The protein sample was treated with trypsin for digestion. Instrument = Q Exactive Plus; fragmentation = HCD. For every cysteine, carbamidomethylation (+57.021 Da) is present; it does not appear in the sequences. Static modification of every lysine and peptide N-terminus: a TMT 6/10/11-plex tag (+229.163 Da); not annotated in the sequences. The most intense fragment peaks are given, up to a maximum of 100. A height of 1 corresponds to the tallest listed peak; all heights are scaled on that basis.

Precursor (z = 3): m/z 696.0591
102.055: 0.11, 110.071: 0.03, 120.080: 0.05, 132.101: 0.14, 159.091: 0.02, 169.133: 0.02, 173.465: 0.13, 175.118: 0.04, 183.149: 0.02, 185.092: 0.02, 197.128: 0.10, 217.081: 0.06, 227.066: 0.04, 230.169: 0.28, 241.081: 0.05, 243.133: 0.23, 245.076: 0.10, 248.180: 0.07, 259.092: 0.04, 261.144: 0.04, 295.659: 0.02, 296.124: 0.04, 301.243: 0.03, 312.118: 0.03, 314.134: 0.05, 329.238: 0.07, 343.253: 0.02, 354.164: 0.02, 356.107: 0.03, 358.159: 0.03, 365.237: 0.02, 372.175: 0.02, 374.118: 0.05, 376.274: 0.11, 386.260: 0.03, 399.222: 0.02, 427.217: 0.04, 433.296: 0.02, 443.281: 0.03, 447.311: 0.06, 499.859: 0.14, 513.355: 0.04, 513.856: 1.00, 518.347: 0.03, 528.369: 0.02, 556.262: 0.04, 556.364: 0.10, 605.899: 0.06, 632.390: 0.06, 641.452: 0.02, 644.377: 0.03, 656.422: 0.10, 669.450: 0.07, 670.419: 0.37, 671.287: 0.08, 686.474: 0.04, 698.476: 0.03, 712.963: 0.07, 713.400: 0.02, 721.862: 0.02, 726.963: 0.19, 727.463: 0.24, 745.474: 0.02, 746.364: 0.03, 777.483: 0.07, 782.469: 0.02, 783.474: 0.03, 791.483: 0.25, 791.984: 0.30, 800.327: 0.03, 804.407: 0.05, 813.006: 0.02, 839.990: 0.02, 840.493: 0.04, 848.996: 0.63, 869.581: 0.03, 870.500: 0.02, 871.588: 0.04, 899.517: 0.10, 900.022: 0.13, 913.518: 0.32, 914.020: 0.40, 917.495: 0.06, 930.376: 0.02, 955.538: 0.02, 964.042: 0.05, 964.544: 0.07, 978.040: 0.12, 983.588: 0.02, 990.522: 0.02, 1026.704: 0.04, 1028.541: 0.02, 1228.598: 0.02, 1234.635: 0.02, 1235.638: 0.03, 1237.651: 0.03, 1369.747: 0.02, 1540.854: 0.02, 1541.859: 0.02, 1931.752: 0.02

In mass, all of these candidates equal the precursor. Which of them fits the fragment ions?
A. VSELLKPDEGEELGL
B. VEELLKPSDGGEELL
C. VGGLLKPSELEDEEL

Choose C, VGGLLKPSELEDEEL.

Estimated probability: 99%
Peaks accounted for:
- imm E, 102.055
- y1, 132.101
- int. PS, 185.092
- int. SE, 217.081
- int. ED-H2O, 227.066
- cleaved tag, 230.169
- int. EE-H2O, 241.081
- y2-H2O, 243.133
- int. ED, 245.076
- int. EE, 259.092
- y2, 261.144
- int. PSE-H2O, 296.124
- a1, 301.243
- int. PSE, 314.134
- b1, 329.238
- int. EDE-H2O, 356.107
- int. LED, 358.159
- y3-H2O, 372.175
- int. EDE, 374.118
- b2, 386.260
- int. PSEL, 427.217
- b3, 443.281
- b6 2+, 513.856
- a4, 528.369
- int. PSELE, 556.262
- b4, 556.364
- b8 2+, 605.899
- a5, 641.452
- b5, 669.450
- b9 2+, 670.419
- int. PSELED, 671.287
- b10 2+, 726.963
- b10 2+ isotope, 727.463
- b11 2+, 791.483
- b11 2+ isotope, 791.984
- b12-H2O 2+, 839.990
- b12-H2O 2+ isotope, 840.493
- b12 2+, 848.996
- b13 2+, 913.518
- b13 2+ isotope, 914.020
- b14 2+, 978.040
- b6, 1026.704